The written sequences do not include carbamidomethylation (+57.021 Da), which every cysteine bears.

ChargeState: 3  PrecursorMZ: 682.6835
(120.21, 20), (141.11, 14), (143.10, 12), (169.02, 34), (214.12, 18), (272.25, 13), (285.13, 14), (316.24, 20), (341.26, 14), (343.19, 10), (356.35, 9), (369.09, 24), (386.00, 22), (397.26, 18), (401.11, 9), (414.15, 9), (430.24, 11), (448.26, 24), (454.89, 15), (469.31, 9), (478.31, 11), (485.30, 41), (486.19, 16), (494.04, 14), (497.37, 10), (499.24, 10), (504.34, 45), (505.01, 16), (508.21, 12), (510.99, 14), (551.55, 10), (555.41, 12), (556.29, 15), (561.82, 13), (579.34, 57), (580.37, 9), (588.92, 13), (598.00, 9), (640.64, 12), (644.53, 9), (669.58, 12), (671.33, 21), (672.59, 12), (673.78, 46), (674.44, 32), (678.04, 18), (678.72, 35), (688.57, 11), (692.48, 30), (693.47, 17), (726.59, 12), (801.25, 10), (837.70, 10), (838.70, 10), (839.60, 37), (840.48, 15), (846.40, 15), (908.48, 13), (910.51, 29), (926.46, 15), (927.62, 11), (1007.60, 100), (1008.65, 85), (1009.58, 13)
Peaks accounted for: immonium F 120.21 | b2 143.10 | b3 214.12 | b4 285.13 | b5 414.15 | y4-H2O 430.24 | y4 448.26 | b11-H2O++ 454.89 | b6 485.30 | b6 isotope 486.19 | y9++ 504.34 | b7 556.29 | y5 579.34 | y5 isotope 580.37 | b8 671.33 | y6-H2O 674.44 | b15++ 678.04 | y13++ 688.57 | y6 692.48 | y6 isotope 693.47 | y7 839.60 | y7 isotope 840.48 | y8 910.51 | b11 926.46 | y9 1007.60
Best candidate: AAAAEAADPSALPAFLMTATR - near certain, 99%
PTMs: none; Error: +1.7 ppm; Explained intensity: 49%; Backbone bonds with an ion: 14 of 20; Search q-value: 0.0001; Measured neutral mass: 2045.029 Da

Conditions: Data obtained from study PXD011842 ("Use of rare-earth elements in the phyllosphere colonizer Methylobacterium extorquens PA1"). organism=Methylorubrum extorquens PA1. Sample conditions: strain: PA1; material: bacterial cells; setting: in planta (Arabidopsis thaliana phyllosphere). Peptides were produced with trypsin as the protease. Mass spectrometer Orbitrap Fusion, fragmentation HCD. Expect fragment mass errors of up to 0.5 m/z.